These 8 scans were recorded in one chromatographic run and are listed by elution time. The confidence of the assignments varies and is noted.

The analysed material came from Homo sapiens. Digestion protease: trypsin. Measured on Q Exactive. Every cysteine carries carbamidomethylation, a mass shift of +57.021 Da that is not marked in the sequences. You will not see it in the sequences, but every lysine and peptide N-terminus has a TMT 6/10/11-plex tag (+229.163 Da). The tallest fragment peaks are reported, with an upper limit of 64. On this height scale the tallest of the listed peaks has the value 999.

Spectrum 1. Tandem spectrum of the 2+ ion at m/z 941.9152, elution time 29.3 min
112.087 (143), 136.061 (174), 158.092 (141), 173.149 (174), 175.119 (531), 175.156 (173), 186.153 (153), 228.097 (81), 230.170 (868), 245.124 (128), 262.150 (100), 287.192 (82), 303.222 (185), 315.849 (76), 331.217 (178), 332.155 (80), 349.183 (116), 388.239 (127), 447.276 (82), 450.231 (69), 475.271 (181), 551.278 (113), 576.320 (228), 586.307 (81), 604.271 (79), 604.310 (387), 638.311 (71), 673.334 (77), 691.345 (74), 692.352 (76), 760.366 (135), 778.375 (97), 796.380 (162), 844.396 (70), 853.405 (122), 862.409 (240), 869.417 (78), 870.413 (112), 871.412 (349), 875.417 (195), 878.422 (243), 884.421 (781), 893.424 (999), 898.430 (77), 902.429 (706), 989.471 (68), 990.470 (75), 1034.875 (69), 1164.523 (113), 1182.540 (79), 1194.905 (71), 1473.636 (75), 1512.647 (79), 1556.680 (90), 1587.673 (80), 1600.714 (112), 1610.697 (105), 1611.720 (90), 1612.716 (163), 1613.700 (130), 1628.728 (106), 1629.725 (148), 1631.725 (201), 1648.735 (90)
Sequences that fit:
- TGSESSQT(+79.97)GTSTTSSR: highly likely
- TGSESS(+79.97)QTGTSTTSSR: less likely
The peaks do not settle the modification site.
Peak identities, taking the likeliest candidate: 230.17 tag ion, 175.12 y1, 604.31 b4, 576.32 a4, 303.22 a1, 475.27 b3, 331.22 b1, 796.38 y8, 112.09 R-NH3 immonium, 158.09 y1-NH3, 760.37 b6-H2O, 245.12 y2-NH3, 388.24 b2, 349.18 y3, 551.28 y5, 262.15 y2, 778.38 b6, 447.28 a3, 586.31 b4-H2O, 332.16 y3-NH3, 673.33 b5-H2O, 990.47 b8-H3PO4+i, 691.35 b5, 638.31 y6, 450.23 y4, 989.47 b8-H3PO4

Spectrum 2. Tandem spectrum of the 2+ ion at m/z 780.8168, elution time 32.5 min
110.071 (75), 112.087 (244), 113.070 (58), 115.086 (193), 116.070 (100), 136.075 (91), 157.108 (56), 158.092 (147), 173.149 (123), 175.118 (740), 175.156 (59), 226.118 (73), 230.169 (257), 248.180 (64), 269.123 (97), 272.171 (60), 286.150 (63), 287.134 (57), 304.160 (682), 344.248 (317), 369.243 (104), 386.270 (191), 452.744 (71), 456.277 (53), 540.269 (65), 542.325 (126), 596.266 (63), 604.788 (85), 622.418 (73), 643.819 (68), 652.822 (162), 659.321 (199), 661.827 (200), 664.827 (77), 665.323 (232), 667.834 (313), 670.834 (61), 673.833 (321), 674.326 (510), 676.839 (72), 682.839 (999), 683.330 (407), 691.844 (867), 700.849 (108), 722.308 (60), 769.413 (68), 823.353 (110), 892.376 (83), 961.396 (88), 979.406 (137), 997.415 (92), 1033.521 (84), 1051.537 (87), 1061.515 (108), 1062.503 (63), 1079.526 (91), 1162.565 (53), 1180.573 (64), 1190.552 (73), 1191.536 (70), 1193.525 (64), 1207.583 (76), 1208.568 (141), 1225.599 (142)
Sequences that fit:
- RSS(+79.97)TGS(+79.97)YEER: more likely than not
- RS(+79.97)STGS(+79.97)YEER: less likely
- RSS(+79.97)T(+79.97)GSYEER: less likely
The peaks do not settle the modification site.
Peak identities, taking the likeliest candidate: 175.12 y1, 304.16 y2, 230.17 tag ion, 112.09 R-NH3 immonium, 386.27 b1, 158.09 y1-NH3, 542.33 b3-H3PO4, 823.35 y7-H3PO4, 136.08 Y immonium, 286.15 y2-H2O, 596.27 y4, 722.31 y6-H3PO4, 287.13 y2-NH3, 157.11 y1-H2O, 456.28 b2-NH3

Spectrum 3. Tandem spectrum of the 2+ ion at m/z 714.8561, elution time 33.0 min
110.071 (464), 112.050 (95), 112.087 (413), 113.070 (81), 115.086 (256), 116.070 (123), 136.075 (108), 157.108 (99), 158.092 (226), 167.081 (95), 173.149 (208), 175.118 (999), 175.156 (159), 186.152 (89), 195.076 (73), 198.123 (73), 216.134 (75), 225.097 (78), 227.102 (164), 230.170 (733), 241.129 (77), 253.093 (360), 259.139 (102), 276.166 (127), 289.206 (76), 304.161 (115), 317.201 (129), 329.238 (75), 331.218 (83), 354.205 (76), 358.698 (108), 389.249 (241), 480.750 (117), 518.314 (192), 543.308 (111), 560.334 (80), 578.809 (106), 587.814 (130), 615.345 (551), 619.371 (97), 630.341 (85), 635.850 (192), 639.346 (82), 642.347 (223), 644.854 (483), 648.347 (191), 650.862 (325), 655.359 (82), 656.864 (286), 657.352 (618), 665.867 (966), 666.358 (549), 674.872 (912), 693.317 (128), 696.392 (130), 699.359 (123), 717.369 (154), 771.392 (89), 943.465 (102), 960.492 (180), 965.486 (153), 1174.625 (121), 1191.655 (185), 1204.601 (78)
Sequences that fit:
- SSRSS(+79.97)PELTR: highly likely
Peak identities: 175.12 y1, 665.87 p-H3PO4^2, 230.17 tag ion, 615.35 y5, 112.09 R-NH3 immonium, 389.25 y3, 158.09 y1-NH3, 317.20 b1, 276.17 y2, 543.31 b3-NH3, 358.70 b5-H3PO4^2, 578.81 b9-H3PO4^2, 259.14 y2-NH3, 157.11 y1-H2O, 771.39 y7-H3PO4, 630.34 b4-NH3, 560.33 b3, 289.21 a1

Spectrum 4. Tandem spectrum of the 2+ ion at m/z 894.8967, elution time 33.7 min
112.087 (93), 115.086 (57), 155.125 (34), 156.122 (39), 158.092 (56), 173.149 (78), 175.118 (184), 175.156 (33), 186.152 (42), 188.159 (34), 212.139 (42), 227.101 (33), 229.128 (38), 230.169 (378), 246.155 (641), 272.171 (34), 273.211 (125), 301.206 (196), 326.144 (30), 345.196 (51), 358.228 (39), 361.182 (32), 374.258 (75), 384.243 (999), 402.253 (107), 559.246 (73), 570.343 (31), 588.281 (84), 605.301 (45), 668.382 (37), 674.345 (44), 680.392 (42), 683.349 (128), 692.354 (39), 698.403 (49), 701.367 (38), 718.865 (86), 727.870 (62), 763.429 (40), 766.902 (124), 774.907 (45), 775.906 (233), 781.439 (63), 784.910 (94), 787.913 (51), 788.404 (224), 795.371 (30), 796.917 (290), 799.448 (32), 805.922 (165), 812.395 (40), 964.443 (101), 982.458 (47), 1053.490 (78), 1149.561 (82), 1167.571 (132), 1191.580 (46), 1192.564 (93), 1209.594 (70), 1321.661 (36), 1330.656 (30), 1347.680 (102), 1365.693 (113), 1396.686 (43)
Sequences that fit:
- ATPAQT(+79.97)PRS(+79.97)EDAR: more likely than not
- AT(+79.97)PAQTPRS(+79.97)EDAR: less likely
The peaks do not settle the modification site.
Peak identities, taking the likeliest candidate: 384.24 b2-H2O, 246.16 y2, 230.17 tag ion, 301.21 b1, 175.12 y1, 273.21 a1, 402.25 b2, 112.09 R-NH3 immonium, 374.26 a2, 559.25 y5-H3PO4, 781.44 b6-H3PO4, 158.09 y1-NH3, 698.40 b5, 680.39 b5-H2O, 812.40 y7-H3PO4, 229.13 y2-NH3, 361.18 y3, 570.34 b4

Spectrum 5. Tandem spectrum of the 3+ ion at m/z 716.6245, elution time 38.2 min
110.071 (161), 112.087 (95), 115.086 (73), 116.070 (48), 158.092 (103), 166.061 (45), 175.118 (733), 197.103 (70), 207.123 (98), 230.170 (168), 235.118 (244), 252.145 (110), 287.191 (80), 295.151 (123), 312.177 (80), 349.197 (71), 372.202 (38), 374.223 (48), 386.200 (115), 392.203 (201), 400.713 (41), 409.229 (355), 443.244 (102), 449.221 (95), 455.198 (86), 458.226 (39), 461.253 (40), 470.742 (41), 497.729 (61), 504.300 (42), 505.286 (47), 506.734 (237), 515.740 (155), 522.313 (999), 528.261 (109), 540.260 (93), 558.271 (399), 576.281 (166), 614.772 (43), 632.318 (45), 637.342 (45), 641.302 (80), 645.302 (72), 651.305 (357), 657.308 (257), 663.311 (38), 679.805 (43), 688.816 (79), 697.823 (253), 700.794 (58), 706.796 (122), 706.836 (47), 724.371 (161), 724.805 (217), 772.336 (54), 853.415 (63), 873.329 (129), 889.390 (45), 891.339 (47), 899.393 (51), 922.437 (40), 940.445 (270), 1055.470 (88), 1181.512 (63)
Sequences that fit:
- GSS(+79.97)DGRGS(+79.97)DSESDLPHR: highly likely
- GSS(+79.97)DGRGSDS(+79.97)ESDLPHR: less likely
The peaks do not settle the modification site.
Peak identities, taking the likeliest candidate: 522.31 y4, 175.12 y1, 558.27 b4-H3PO4, 409.23 y3, 940.45 y8, 697.82 y13-H3PO4^2, 235.12 internal-PH, 392.20 y3-NH3, 230.17 tag ion, 110.07 H immonium, 724.37 y6, 295.15 y2-NH3, 386.20 b6-H3PO4^2, 158.09 y1-NH3, 443.24 b3-H3PO4, 207.12 internal-PH-CO, 112.09 R-NH3 immonium, 1055.47 y9, 287.19 b1, 312.18 y2, 853.42 y7, 1181.51 y11-H3PO4, 374.22 b2, 505.29 y4-NH3, 637.34 y5, 504.30 y4-H2O, 922.44 y8-H2O

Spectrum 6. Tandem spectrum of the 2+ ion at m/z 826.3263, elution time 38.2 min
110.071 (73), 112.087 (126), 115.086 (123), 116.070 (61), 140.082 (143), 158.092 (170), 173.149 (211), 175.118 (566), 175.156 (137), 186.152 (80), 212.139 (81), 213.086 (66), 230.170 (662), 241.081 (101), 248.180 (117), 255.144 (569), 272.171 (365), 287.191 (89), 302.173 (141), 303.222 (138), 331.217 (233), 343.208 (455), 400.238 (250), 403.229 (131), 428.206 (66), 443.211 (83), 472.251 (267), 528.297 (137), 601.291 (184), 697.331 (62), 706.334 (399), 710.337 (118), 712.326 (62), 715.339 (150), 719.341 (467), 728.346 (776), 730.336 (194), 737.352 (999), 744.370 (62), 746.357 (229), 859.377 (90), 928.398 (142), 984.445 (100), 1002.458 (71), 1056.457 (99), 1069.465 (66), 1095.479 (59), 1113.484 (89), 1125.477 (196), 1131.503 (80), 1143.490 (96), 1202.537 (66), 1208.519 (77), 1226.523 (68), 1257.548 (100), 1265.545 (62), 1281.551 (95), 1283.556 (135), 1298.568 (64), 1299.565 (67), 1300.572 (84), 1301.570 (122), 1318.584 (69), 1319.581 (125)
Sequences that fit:
- TS(+79.97)QS(+79.97)EEEEAPR: highly likely
- T(+79.97)SQS(+79.97)EEEEAPR: less likely
The peaks do not settle the modification site.
Peak identities, taking the likeliest candidate: 230.17 tag ion, 255.14 y2-NH3, 175.12 y1, 343.21 y3, 272.17 y2, 472.25 y4, 400.24 b2-H3PO4, 331.22 b1, 730.34 y6, 601.29 y5, 158.09 y1-NH3, 928.40 y8-H3PO4, 303.22 a1, 528.30 b3-H3PO4, 112.09 R-NH3 immonium, 1056.46 y9-H3PO4, 859.38 y7, 712.33 y6-H2O

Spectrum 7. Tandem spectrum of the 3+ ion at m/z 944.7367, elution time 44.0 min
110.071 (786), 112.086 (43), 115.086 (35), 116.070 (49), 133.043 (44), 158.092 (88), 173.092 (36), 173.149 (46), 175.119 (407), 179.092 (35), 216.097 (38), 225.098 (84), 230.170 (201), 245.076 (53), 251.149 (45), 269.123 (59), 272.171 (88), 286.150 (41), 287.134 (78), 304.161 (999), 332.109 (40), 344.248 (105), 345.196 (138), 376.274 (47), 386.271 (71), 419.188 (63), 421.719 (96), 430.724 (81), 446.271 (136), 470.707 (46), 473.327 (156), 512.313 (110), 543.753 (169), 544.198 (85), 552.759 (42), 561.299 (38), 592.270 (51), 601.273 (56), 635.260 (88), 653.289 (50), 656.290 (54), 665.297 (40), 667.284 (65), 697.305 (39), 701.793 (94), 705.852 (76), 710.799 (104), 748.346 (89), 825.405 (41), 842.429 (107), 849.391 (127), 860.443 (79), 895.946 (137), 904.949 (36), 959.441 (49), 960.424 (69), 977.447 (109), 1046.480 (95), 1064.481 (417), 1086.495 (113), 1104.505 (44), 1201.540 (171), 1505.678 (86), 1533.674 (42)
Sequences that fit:
- RGS(+79.97)QSDEDSCSLHSQTLSEDER: about even
- RGSQSDEDS(+79.97)CSLHSQTLSEDER: less likely
- RGSQS(+79.97)DEDSCSLHSQTLSEDER: less likely
The peaks do not settle the modification site.
Peak identities, taking the likeliest candidate: 304.16 y2, 110.07 H immonium, 1064.48 y9, 175.12 y1, 230.17 tag ion, 1201.54 y10, 543.75 b8-H3PO4^2, 849.39 y7, 1086.50 b8-H3PO4, 512.31 b3-H3PO4, 977.45 y8, 842.43 b6-H3PO4, 710.80 b11-H3PO4^2, 421.72 b6-H3PO4^2, 1046.48 y9-H2O, 748.35 y6, 635.26 y5, 158.09 y1-NH3, 225.10 internal-HS, 287.13 y2-NH3, 386.27 b1, 960.42 y8-NH3, 667.28 b10-H3PO4^2, 419.19 y3, 601.27 y10^2, 245.08 internal-DE, 959.44 y8-H2O, 470.71 b6^2, 251.15 internal-LH, 133.04 C(cam) immonium, 112.09 R-NH3 immonium, 1533.67 b12-H3PO4, 286.15 y2-H2O, 332.11 internal-SDE, 216.10 internal-QS

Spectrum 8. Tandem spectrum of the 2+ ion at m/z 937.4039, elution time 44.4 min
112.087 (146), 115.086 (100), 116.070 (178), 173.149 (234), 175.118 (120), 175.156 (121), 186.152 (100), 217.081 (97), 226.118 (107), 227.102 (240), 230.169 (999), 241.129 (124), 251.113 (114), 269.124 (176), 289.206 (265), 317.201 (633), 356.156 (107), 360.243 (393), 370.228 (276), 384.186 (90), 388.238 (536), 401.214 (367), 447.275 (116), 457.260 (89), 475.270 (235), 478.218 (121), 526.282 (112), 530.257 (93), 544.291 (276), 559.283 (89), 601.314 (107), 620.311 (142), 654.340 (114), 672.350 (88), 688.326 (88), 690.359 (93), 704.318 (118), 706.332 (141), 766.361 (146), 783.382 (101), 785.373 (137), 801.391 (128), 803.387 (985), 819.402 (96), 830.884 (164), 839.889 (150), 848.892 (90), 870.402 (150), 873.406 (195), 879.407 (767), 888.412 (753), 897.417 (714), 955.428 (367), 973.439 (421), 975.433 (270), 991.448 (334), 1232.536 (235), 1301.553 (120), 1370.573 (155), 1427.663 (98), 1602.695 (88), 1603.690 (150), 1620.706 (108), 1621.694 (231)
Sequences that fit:
- SASS(+79.97)GAEGDVSSEREP: almost certain
Peak identities: 230.17 tag ion, 803.39 y7, 888.41 p-H3PO4^2, 317.20 b1, 388.24 b2, 973.44 b9-H3PO4, 360.24 a2, 401.21 y3, 370.23 b2-H2O, 544.29 b4-H3PO4, 975.43 y9, 289.21 a1, 227.10 y2-H2O, 475.27 b3, 1232.54 y12, 116.07 y1, 830.88 b15-H3PO4^2, 766.36 b14-H3PO4^2, 112.09 R-NH3 immonium, 785.37 y7-H2O, 801.39 b7-H3PO4, 1301.55 y13-H3PO4, 704.32 y6, 447.28 a3, 601.31 b5-H3PO4, 217.08 internal-SE, 530.26 y4, 384.19 y3-NH3, 457.26 b3-H2O, 672.35 b6-H3PO4